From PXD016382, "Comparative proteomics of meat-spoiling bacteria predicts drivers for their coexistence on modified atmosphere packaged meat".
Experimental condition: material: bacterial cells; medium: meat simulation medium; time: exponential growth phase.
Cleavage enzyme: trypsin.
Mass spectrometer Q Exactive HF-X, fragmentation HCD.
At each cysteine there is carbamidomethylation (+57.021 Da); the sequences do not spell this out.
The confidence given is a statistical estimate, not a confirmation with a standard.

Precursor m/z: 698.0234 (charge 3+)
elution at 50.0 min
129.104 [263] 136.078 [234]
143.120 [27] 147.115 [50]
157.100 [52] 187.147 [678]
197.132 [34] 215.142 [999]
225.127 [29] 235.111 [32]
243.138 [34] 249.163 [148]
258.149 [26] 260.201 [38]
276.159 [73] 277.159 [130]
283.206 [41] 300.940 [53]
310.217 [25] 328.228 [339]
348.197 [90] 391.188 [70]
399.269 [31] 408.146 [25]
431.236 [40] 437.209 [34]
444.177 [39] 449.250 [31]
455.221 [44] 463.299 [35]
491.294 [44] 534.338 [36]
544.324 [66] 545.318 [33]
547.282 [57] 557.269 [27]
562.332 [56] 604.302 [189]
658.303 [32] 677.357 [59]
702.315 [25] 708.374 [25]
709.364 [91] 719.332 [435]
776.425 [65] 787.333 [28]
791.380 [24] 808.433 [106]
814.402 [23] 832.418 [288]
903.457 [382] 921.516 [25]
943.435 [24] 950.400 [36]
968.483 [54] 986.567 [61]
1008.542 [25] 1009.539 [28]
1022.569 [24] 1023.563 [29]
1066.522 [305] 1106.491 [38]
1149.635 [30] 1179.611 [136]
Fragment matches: 147.115 = y1 | 260.201 = y2 | 677.357 = y6 | 776.425 = y7 | 986.567 = y9 | 1149.635 = y10 | 708.374 = y12++ | 968.483 = y16++ | 157.100 = b2 | 943.435 = b8 | 1106.491 = b9 | 129.104 = a2 | 136.078 = imm(Y)
Top candidate: GVYEDIHEYPIVNTSDLK
Confidence: 0.90
Alternatives: none
PTMs: none | Formula: C94H142N22O32 | Calculated mass: 2091.0161 Da | Intensity explained: 15% | Bond coverage: 8 of 17 | Source protein: Glycosyl transferase family 1 domain-containing protein (CNY62_04685, A0A1D2LXV5) | Position in protein: 324-341 | Taxon: Brochothrix thermosphacta | Order taken from the database: G1-V2, Y3-I6, H7-E8, P10-I11, N13-D16